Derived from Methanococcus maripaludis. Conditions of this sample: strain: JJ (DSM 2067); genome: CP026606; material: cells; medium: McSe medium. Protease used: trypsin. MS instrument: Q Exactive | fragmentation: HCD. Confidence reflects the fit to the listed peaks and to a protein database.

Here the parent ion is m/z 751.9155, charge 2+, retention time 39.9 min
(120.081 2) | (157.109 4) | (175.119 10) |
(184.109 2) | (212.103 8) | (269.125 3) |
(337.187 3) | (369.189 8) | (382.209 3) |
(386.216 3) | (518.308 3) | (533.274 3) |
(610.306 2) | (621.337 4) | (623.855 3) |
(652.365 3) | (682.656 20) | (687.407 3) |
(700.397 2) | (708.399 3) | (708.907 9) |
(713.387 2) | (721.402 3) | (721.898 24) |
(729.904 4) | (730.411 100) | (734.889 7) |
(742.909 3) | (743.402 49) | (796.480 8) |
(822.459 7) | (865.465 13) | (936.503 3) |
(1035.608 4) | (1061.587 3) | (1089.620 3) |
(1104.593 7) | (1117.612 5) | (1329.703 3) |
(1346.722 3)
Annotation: 175.119 y1; 386.216 y3; 382.209 y6^2+; 1346.722 y11; 1117.612 b9; 157.109 y1-18; 369.189 y3-17; 1329.703 y11-17; 610.306 b5-17; 1089.620 a9; 742.909 precursor-18^2+; 743.402 precursor-17^2+
Putative peptide: RQGNK[+43.0058]ILTYPNR - very low
Measured neutral mass: 1501.816 Da